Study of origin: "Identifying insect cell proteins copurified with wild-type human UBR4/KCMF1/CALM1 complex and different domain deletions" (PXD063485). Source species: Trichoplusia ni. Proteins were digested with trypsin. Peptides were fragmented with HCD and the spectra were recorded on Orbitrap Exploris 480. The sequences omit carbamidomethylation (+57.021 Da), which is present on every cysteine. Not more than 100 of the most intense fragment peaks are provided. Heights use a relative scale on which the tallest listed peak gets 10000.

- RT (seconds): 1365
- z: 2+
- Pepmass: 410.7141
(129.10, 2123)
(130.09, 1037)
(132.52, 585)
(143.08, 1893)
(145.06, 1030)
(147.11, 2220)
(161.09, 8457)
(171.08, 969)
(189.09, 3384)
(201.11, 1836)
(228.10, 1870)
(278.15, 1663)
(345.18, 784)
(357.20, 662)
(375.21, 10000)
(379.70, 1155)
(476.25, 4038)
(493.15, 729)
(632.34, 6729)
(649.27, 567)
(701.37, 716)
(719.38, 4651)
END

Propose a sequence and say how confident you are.
TSGVTPMK
Confidence: near certain, 99%
Could also be: n/a

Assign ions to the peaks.
129.10 y1-H2O, 130.09 y1-NH3, 145.06 int(SG), 147.11 y1, 161.09 a2, 171.08 b2-H2O, 189.09 b2, 228.10 b3-H2O, 278.15 y2, 345.18 b4, 375.21 y3, 476.25 y4, 632.34 y6, 701.37 y7-H2O, 719.38 y7

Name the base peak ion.
The peak at m/z 375.21 is y3: the last 3 residues (PMK), charge 1+.